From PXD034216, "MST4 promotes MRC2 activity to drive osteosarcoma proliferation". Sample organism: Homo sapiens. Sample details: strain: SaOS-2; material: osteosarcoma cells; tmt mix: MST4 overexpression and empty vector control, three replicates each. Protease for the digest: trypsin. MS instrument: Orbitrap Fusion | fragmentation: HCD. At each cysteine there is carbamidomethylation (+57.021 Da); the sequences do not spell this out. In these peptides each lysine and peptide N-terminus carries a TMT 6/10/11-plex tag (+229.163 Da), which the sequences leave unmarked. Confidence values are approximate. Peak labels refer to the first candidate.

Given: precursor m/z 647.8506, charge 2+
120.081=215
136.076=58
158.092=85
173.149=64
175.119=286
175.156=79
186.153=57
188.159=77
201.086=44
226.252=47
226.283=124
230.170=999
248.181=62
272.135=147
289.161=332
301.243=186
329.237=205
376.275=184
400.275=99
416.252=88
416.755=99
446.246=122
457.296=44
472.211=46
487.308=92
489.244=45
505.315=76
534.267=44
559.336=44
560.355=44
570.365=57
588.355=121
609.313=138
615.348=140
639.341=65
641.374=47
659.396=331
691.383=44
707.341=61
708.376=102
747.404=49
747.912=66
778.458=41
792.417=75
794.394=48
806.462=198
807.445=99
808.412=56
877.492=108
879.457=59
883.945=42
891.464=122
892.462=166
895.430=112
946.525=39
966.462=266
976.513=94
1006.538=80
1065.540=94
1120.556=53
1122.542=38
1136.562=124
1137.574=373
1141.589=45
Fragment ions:
ion	m/z
Imm-F	120.081
y1-NH3	158.092
y1	175.119
int AE	201.086
cleaved tag	230.170
y2-NH3	272.135
y2	289.161
a1	301.243
b1	329.237
b2	400.275
y4-NH3	472.211
b3	487.308
y4	489.244
a4	560.355
b4	588.355
precursor-NH3^2	639.341
b5-H2O	641.374
b5	659.396
y6	707.341
b6	806.462
b7	877.492
y8	895.430
y9	966.462
b8	1006.538
Shortlist:
- VASTAFAENR | firm, 99%
Monoisotopic mass: 1293.6880 Da
Precursor error: -1.0 ppm
Intensity explained: 55%
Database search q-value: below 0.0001
Source protein: Ubiquitin carboxyl-terminal hydrolase 1 (USP1, O94782)
Position in protein: 690-699
Taxon: Homo sapiens
Neutral mass: 1293.687 Da
Residues whose order the peaks leave open: none